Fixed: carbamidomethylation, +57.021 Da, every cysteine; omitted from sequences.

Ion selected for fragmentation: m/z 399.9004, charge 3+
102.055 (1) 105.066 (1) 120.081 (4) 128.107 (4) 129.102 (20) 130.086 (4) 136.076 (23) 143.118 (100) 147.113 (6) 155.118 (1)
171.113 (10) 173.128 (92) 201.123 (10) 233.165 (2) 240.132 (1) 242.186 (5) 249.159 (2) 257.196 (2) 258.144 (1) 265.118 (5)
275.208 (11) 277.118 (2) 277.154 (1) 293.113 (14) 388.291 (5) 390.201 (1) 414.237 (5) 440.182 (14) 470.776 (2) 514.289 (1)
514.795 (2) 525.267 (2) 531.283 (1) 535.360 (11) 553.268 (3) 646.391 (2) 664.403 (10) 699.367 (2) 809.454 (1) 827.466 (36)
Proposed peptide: LGSLISAFVYK [90%]
Molecular formula: C58H92N12O15 | Theoretical neutral mass: 1196.6805 Da | Mass error: -0.9 ppm | Backbone bonds with an ion: 4 of 10 | Protein match: UPF0508 protein YJR030C (YJR030C, P47101) | Position in protein: 137-147 | Organism: Saccharomyces cerevisiae | Residues whose order the peaks leave open: L1-G2, I5-Y10
Labelled peaks:
120.08 immonium F
129.10 y1-H2O
130.09 y1-NH3
136.08 immonium Y
143.12 a2
147.11 y1
171.11 b2
173.13 internal SL-CO
201.12 internal SL
240.13 b3-H2O
258.14 b3
414.24 y7++
470.78 y8++
514.29 y9++
514.80 y9++ 13C
809.45 y7-H2O
827.47 y7

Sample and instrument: Taxonomy: Saccharomyces cerevisiae. The sample: strain: W303 background; material: cell extract immunoprecipitate; time: mid S-phase; extract: IgG immunoprecipitation, gel lane cut into 40 slices. The sample was digested using trypsin. Data were collected on Orbitrap Exploris 480.